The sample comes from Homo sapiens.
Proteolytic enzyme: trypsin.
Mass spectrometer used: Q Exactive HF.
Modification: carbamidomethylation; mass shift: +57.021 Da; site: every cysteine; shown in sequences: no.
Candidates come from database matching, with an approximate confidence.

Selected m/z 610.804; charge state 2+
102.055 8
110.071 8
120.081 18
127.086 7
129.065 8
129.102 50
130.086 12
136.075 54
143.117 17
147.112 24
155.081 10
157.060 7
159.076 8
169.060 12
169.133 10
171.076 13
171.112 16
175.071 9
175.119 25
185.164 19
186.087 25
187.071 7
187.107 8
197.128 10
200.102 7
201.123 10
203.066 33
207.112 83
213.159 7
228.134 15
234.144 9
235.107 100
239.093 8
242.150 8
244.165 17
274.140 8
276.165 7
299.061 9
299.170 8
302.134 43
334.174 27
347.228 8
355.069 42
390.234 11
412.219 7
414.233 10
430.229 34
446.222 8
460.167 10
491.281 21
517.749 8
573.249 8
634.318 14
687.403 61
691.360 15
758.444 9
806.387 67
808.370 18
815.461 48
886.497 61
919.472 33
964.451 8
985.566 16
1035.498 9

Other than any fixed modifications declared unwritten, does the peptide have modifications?
No, none.

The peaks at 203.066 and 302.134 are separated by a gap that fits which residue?
gap=99.068; residue=valine (V); residue mass=99.068

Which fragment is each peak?
147.112 is y1 +K, 234.144 is y2 +S, 347.228 is y3 +L, 691.360 is y6 +SQE, 806.387 is y7 +D, 919.472 is y8 +I, 203.066 is b2 +SD, 302.134 is b3 +V, 129.102 is y1-H2O, 130.086 is y1-NH3, 175.071 is a2, 274.140 is a3, 102.055 is E immonium

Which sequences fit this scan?
SDVIDSQELSK
Confidence: secure

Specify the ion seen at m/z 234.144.
That's y2 at m/z 234.144, in other words the last 2 residues (SK), charge 1+.

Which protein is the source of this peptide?
Osteopontin (SPP1, P10451), residues 258 to 268.

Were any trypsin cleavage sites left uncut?
None present.